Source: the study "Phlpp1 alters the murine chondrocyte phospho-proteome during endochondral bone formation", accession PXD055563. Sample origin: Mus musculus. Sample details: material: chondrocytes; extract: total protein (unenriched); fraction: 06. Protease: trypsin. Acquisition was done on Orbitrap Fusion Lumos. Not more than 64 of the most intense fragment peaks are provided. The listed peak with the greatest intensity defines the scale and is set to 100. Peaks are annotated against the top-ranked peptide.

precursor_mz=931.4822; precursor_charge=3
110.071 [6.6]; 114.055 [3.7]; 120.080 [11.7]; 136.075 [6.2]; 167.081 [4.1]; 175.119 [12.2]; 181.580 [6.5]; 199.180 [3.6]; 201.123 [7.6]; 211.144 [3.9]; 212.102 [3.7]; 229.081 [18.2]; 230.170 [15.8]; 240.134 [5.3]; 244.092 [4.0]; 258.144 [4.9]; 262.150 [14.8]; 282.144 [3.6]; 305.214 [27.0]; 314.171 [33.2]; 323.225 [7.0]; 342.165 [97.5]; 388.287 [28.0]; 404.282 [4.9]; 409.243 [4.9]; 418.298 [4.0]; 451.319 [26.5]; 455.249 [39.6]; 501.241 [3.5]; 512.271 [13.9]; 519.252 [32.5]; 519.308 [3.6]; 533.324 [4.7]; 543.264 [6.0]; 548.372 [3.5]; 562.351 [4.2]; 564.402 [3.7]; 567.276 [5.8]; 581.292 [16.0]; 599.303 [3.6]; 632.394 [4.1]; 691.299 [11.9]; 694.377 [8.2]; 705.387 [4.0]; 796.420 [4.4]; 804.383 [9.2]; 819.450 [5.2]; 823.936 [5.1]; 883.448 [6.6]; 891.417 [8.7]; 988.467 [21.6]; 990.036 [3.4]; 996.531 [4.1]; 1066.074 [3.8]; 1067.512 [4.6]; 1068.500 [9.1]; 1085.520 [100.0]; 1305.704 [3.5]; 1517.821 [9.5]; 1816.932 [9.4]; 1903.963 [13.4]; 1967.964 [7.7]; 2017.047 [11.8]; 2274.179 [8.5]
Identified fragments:
175.119	y1+ +R
262.150	y2+ +S
519.252	y4+ +QE
691.299	y6+ +GD
804.383	y7+ +L
891.417	y8+ +S
988.467	y9+ +P
1085.520	y10+ +P
543.264	y10++
1517.821	y11+ +K(tmtpro)
823.936	y12++ +E
1967.964	y15+ +SSM(ox)
114.055	b1+ +(ac)-A
229.081	b2+ +D
342.165	b3+ +L
455.249	b4+ +L
512.271	b5+ +G
599.303	b6+ +S
2274.179	b19+
501.241	y4-H2O+
1067.512	y10-H2O+
1068.500	y10-NH3+
1816.932	y14-CH4SO+
1903.963	y15-CH4SO+
2017.047	y16-CH4SO+
581.292	b6-H2O+
694.377	b7-H2O+
314.171	a3+
201.123	SI internal
240.134	LGS-H2O internal
244.092	DQ internal
258.144	LGS internal
282.144	PPS internal
562.351	EK(tmtpro) internal
567.276	PPSLGD internal
796.420	SM(ox)EK(tmtpro) internal
305.214	whole tag
Likeliest peptide: (ac)-ADLLGSILSSM(ox)EK(tmtpro)PPSLGDQESR
Certainty: 0.99
PTMs: acetylation on the N-terminus, oxidation on M11 and a TMTpro tag on K13
Elemental formula: C112[13C]7H199N29[15N]2O43S
Calculated monoisotopic mass: 2791.4234 Da
Backbone bonds with an ion: 17 of 22
Source protein: Sperm-associated antigen 7 (Spag7, Q7TNE3)
Protein's organism: Mus musculus
Precursor neutral mass: 2791.425 Da